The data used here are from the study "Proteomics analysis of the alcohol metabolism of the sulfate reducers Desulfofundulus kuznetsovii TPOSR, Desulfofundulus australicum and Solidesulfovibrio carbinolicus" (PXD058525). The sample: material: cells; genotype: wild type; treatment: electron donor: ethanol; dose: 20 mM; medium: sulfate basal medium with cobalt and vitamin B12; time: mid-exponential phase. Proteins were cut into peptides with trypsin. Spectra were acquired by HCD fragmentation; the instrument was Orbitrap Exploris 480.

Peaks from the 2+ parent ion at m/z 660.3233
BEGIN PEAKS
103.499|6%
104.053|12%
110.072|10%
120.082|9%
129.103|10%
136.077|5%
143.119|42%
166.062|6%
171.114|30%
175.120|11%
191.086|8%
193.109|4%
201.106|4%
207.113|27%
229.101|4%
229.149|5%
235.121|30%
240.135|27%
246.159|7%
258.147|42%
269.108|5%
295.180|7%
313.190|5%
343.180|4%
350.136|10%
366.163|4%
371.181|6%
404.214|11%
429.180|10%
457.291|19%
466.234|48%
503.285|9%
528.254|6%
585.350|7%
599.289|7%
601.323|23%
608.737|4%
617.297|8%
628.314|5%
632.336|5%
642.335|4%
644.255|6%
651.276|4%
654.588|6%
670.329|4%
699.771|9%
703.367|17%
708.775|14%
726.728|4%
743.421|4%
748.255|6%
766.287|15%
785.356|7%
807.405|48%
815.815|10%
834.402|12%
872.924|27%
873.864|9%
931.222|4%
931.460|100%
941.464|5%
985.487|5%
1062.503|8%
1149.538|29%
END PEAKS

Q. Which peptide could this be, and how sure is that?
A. AVSMPMAEVAADK (prob. 99%)

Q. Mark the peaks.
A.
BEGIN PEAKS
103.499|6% [unassigned]
104.053|12% [imm. M]
110.072|10% [unassigned]
120.082|9% [unassigned]
129.103|10% [y1-H2O]
136.077|5% [unassigned]
143.119|42% [a2]
166.062|6% [unassigned]
171.114|30% [b2]
175.120|11% [unassigned]
191.086|8% [unassigned]
193.109|4% [unassigned]
201.106|4% [int(MP-CO)]
207.113|27% [unassigned]
229.101|4% [int(MP)]
229.149|5% [unassigned]
235.121|30% [unassigned]
240.135|27% [b3-H2O]
246.159|7% [unassigned]
258.147|42% [b3]
269.108|5% [unassigned]
295.180|7% [unassigned]
313.190|5% [unassigned]
343.180|4% [y7-H2O++]
350.136|10% [unassigned]
366.163|4% [unassigned]
371.181|6% [b4-H2O]
404.214|11% [y4]
429.180|10% [int(PMAE)]
457.291|19% [unassigned]
466.234|48% [y9++]
503.285|9% [y5]
528.254|6% [int(PMAEV)]
585.350|7% [unassigned]
599.289|7% [int(PMAEVA)]
601.323|23% [unassigned]
608.737|4% [unassigned]
617.297|8% [unassigned]
628.314|5% [unassigned]
632.336|5% [unassigned]
642.335|4% [unassigned]
644.255|6% [unassigned]
651.276|4% [unassigned]
654.588|6% [unassigned]
670.329|4% [unassigned]
699.771|9% [unassigned]
703.367|17% [y7]
708.775|14% [unassigned]
726.728|4% [unassigned]
743.421|4% [unassigned]
748.255|6% [unassigned]
766.287|15% [unassigned]
785.356|7% [unassigned]
807.405|48% [unassigned]
815.815|10% [unassigned]
834.402|12% [y8]
872.924|27% [unassigned]
873.864|9% [unassigned]
931.222|4% [unassigned]
931.460|100% [y9]
941.464|5% [unassigned]
985.487|5% [unassigned]
1062.503|8% [y10]
1149.538|29% [y11]
END PEAKS

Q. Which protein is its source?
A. 4Fe-4S dicluster domain-containing protein (C3Y92_00575, A0A4V0YQC4, Solidesulfovibrio carbinolicus), residues 143 to 155.

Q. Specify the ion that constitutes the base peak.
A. The peak at m/z 931.460 belongs to y9, i.e. the last 9 residues (PMAEVAADK), charge 1+.